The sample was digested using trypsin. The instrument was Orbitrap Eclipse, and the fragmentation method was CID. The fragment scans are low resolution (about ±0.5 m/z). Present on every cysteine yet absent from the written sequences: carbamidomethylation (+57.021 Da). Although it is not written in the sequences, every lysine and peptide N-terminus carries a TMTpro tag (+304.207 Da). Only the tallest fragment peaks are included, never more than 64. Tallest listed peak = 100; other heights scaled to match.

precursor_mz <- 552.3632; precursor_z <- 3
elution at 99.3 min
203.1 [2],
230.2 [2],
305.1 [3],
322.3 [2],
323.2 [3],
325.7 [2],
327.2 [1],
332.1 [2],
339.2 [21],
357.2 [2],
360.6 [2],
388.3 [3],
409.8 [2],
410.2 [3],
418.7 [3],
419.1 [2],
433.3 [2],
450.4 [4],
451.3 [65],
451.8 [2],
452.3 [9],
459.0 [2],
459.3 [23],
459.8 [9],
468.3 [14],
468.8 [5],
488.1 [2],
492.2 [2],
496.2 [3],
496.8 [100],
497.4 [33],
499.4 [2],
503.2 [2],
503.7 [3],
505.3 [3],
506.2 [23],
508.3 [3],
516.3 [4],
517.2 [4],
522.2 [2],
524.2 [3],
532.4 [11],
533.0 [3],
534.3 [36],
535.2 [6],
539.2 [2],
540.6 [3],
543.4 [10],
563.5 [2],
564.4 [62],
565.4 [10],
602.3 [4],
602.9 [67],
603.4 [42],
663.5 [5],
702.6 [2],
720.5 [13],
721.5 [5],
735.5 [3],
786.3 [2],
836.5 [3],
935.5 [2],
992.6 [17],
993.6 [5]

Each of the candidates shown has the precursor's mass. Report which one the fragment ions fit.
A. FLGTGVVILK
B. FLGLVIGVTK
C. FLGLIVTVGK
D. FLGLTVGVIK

D, that is, FLGLTVGVIK. In terms of matched b and y ions, the counts are 7 for A, 7 for B, 7 for C and 14 for D.

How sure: 99%
Ion assignments: 451.3: y1, 564.4: y2, 663.5: y3, 720.5: y4, 735.5: b4, 836.5: b5, 468.3: b6^2+, 992.6: b7, 496.8: b7^2+, 459.3: b6-H2O^2+, 602.9: b9^2+ or y9^2+, 721.5: y4 isotope, 993.6: b7 isotope